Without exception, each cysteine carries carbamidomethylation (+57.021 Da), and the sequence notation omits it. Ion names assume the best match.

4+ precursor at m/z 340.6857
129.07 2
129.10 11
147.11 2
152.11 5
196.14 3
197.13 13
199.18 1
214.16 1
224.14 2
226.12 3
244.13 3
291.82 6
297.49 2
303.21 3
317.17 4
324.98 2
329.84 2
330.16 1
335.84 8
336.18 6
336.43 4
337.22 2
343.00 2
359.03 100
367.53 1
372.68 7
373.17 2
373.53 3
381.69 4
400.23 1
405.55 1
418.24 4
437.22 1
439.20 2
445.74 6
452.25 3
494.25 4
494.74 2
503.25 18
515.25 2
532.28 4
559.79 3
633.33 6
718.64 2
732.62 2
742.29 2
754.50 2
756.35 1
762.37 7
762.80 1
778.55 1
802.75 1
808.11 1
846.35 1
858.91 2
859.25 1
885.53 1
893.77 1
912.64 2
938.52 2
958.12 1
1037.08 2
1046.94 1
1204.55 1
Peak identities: 147.11 [y1]; 303.21 [y2]; 152.11 [y2^2]; 418.24 [y3]; 532.28 [y4]; 633.33 [y5]; 317.17 [y5^2]; 762.37 [y6]; 381.69 [y6^2]; 445.74 [y7^2]; 297.49 [y7^3]; 503.25 [y8^2]; 335.84 [y8^3]; 559.79 [y9^2]; 373.53 [y9^3]; 129.10 [y1-H2O]; 400.23 [y3-H2O]; 515.25 [y4-NH3]; 372.68 [y6-H2O^2]; 373.17 [y6-NH3^2]; 437.22 [y7-NH3^2]; 494.25 [y8-H2O^2]; 494.74 [y8-NH3^2]; 224.14 [b2-H2O]; 337.22 [b3-H2O]; 452.25 [b4-H2O]; 214.16 [a2]; 336.18 [prec-H2O^4]; 336.43 [prec-H2O^4 isotope]
Proposed sequence: QLIDKETNDRK
Chance of being right: 0.99
Monoisotopic mass: 1358.7154 Da
Precursor mass error: -1.2 ppm
Explained intensity: 43%
Source protein: Desmoplakin (DSP, P15924)
Protein positions: 1488-1498

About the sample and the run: The biological source of the sample is Homo sapiens. Digestion of the proteins employed trypsin. These are HCD spectra.